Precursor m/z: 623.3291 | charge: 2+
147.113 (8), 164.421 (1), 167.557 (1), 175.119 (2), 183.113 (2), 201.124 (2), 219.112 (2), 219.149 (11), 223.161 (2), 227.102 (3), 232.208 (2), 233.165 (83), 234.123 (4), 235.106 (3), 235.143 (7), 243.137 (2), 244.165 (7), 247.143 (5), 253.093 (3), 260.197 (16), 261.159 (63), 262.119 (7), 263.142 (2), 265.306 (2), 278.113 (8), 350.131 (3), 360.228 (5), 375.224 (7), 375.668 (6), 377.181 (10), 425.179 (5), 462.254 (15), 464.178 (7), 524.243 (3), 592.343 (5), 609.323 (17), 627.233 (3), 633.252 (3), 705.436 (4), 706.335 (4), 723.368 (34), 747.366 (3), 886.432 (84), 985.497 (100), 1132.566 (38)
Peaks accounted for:
mz,ion
147.11,y(1)
219.15,FV-CO internal
233.17,a(2)
234.12,NF-CO internal
235.11,FS internal
247.14,FV internal
260.20,y(2)
261.16,b(2)
262.12,NF internal
278.11,YN internal
360.23,b(3)
375.22,y(3)
377.18,VYN internal
425.18,YNF internal
462.25,y(4)
464.18,NFSD internal
609.32,y(5)
706.34,y(6)-NH3
723.37,y(6)
886.43,y(7)
985.50,y(8)
1132.57,y(9)
Peptide call: IFVYNFSDLK
Est. probability: 99%
Also possible: none
Modifications: none; Molecular formula: C61H88N12O16; Monoisotopic mass: 1244.6441 Da; Bonds covered: 9 of 9; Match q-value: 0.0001; Precursor neutral mass: 1244.644 Da

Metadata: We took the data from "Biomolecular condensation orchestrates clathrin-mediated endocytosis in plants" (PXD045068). The sample is from Arabidopsis thaliana. Sample details: strain: PSB-D; material: cell suspension culture. Proteolysis was carried out with trypsin. The experiment used Q Exactive as its mass spectrometer.